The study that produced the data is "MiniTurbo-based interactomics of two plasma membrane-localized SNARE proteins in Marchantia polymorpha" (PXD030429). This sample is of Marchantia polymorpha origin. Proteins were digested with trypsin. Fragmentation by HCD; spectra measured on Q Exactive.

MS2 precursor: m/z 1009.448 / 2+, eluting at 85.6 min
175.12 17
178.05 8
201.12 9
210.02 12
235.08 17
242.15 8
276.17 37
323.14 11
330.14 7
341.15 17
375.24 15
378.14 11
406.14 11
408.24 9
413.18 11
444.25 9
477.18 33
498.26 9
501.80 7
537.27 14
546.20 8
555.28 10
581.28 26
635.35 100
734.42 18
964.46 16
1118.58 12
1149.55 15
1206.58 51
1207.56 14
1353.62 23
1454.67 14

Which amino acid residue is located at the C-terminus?
The residue is arginine (R).

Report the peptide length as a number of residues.
Its length is 19 residues.

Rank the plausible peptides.
* M[Oxidation]SGNASTFGGQDDVPYVTR, probability 99%

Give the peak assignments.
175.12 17 y1
178.05 8 unassigned
201.12 9 int. VT
210.02 12 unassigned
235.08 17 b2
242.15 8 unassigned
276.17 37 y2
323.14 11 unassigned
330.14 7 int. SGNA
341.15 17 unassigned
375.24 15 y3
378.14 11 a4
406.14 11 b4
408.24 9 unassigned
413.18 11 b5-CH4SO
444.25 9 unassigned
477.18 33 b5
498.26 9 unassigned
501.80 7 unassigned
537.27 14 unassigned
546.20 8 b6-H2O
555.28 10 unassigned
581.28 26 unassigned
635.35 100 y5
734.42 18 y6
964.46 16 unassigned
1118.58 12 unassigned
1149.55 15 y10
1206.58 51 y11
1207.56 14 unassigned
1353.62 23 unassigned
1454.67 14 unassigned

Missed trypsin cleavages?
Count: 0.

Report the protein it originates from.
J domain-containing protein (AXG93_2189s1230, A0A176WQV3), residues 83 to 101.

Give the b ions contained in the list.
b2, b4 and b5.